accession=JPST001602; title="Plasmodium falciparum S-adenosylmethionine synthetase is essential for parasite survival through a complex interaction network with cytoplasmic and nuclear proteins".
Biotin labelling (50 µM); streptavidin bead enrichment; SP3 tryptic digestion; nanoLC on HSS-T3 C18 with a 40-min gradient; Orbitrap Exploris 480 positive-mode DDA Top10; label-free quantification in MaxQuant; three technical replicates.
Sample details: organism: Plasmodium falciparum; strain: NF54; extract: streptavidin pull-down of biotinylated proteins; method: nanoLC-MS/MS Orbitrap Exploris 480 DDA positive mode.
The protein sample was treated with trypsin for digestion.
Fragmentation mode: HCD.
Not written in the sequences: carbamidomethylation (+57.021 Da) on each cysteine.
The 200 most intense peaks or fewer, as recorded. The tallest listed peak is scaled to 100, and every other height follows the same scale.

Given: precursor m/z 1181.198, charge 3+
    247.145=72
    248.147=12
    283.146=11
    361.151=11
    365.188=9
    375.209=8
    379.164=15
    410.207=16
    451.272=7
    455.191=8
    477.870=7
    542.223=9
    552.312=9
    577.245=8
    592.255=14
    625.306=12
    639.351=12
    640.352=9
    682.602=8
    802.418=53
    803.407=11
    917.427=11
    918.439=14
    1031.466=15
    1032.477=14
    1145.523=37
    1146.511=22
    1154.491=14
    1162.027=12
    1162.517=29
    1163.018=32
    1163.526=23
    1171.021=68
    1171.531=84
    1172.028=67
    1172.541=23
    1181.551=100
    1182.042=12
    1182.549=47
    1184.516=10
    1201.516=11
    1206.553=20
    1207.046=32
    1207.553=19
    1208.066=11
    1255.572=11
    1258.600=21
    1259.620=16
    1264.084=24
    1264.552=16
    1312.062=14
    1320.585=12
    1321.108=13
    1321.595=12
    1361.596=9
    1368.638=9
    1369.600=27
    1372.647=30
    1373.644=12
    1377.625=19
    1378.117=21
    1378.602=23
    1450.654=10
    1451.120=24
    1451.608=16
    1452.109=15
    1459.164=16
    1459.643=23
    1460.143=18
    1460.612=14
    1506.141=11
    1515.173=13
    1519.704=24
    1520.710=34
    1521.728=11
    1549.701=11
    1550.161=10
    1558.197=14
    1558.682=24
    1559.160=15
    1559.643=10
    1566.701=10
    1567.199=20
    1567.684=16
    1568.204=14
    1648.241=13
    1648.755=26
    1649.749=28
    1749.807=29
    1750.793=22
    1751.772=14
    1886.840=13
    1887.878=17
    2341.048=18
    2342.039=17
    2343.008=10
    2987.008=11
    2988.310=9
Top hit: VFYSQYNNNAPNNEHTEFNLNNDYSTYIR (very strong, 99%)
Modified residues: none; Backbone bonds with an ion: 19 of 28; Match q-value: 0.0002; Precursor neutral mass: 3540.572 Da
Assigned peaks: 247.145 b2 | 248.147 b2 M+1 | 361.151 int YSQ-H2O | 379.164 int YSQ | 410.207 b3 | 451.272 y3 | 455.191 int PNNE | 542.223 int YSQY | 552.312 y4 | 625.306 b5 | 639.351 y5 | 640.352 y5 M+1 | 802.418 y6 | 917.427 y7 | 1031.466 y8 | 1032.477 y8 M+1 | 1145.523 y9 | 1162.027 y19-H2O 2+ | 1162.517 y19-NH3 2+ | 1163.018 y19-NH3 2+ M+1 | 1163.526 y19-NH3 2+ M+2 | 1171.021 y19 2+ | 1171.531 y19 2+ M+1 | 1172.028 y19 2+ M+2 | 1184.516 b10-NH3 | 1201.516 b10 | 1206.553 y20 2+ | 1207.046 y20 2+ M+1 | 1207.553 y20 2+ M+2 | 1258.600 y10 | 1312.062 y22-NH3 2+ | 1320.585 y22 2+ | 1361.596 b23-H2O 2+ | 1372.647 y11 | 1373.644 y11 M+1 | 1377.625 y23 2+ | 1378.117 y23 2+ M+1 | 1450.654 y24-NH3 2+ | 1459.164 y24 2+ | 1519.704 y12 | 1520.710 y12 M+1 | 1558.197 y26-NH3 2+ | 1566.701 y26 2+ | 1567.199 y26 2+ M+1 | 1648.241 y27 2+ | 1648.755 y27 2+ M+1 | 1749.807 y14 | 1886.840 y15 | 2341.048 y19 | 2342.039 y19 M+1